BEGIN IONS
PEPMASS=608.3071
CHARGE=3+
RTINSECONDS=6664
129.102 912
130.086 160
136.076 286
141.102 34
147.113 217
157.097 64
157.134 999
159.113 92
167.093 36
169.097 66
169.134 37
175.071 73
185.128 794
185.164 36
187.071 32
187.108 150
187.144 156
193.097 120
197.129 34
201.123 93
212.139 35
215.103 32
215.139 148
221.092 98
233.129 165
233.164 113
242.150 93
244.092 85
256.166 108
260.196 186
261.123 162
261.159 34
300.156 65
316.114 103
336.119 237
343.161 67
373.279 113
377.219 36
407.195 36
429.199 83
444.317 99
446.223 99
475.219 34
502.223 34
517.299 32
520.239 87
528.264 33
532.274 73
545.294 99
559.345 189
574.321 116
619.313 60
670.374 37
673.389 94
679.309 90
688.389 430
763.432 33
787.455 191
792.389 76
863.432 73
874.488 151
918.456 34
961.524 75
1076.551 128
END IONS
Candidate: ALGYDVQDSSVEDALIK, 50% or ALGYDVQDSSVEDALLK, 50%
The sequence fits with Ile and with Leu.
Identified fragments under the best match: y1-H2O+ at 129.102, y1-NH3+ at 130.086, imm Y at 136.076, y1+ at 147.113, a2+ at 157.134, int(SV-CO) at 159.113, int(SV-H2O) at 169.097, int(SS) at 175.071, b2+ at 185.128, int(DA) at 187.071, int(SV) at 187.108, y3++ at 187.144, int(GY-CO) at 193.097, int(DV) at 215.103, int(GY) at 221.092, b3+ at 242.150, int(QD) at 244.092, y2+ at 260.196, int(DAL) at 300.156, int(EDA) at 316.114, int(GYD) at 336.119, int(DVQ) at 343.161, y3+ at 373.279, int(EDAL) at 429.199, y4+ at 444.317, b5-H2O+ at 502.223, b5+ at 520.239, y5+ at 559.345, b6+ at 619.313, y6-H2O+ at 670.374, y6+ at 688.389, y7+ at 787.455, y8+ at 874.488, y9+ at 961.524, y10+ at 1076.551

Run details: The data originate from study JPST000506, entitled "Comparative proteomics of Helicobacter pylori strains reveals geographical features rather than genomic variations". Conditions of this sample: organism: Helicobacter pylori. Digestion: trypsin.